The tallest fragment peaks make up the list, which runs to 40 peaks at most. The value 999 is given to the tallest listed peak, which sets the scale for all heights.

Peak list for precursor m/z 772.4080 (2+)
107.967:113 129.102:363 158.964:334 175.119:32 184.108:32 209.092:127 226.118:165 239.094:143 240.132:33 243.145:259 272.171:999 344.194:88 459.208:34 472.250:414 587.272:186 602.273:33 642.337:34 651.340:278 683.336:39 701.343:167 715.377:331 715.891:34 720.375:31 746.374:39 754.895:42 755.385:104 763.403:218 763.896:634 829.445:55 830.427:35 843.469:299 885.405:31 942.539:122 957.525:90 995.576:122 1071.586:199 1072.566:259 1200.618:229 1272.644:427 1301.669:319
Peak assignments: 175.119 is y1; 226.118 is b2-NH3; 243.145 is b2; 272.171 is y2; 344.194 is b3; 459.208 is internal-TEEV; 472.250 is y4; 587.272 is y5; 602.273 is b5; 642.337 is y11-H2O++; 651.340 is y11++; 683.336 is b6-H2O; 701.343 is b6; 715.377 is y6; 763.403 is prec-H2O++; 763.896 is prec-NH3++; 829.445 is b7; 843.469 is y7; 942.539 is y8; 957.525 is b8; 1071.586 is y9; 1072.566 is b9; 1200.618 is y10; 1272.644 is b11; 1301.669 is y11
Sequences that fit:
1. NKTEEVKKDAEPR (confidence 98%)
Modifications: none; Calculated monoisotopic mass: 1542.8002 Da; Error: +0.8 ppm; Bond coverage: 10 of 12; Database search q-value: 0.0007; Neutral mass: 1542.801 Da

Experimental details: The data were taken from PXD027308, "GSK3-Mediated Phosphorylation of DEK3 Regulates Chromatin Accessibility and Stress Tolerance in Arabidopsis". Sample species: Arabidopsis thaliana. Conditions of this sample: material: seedling nuclei; time: 10 days old; genotype: DEK3-GFP wild type; treatment: GFP immunoprecipitation; extract: anti-GFP pull-down of cross-linked nuclear extract. The digesting enzyme was trypsin. Instrument: Q Exactive (fragmentation by HCD).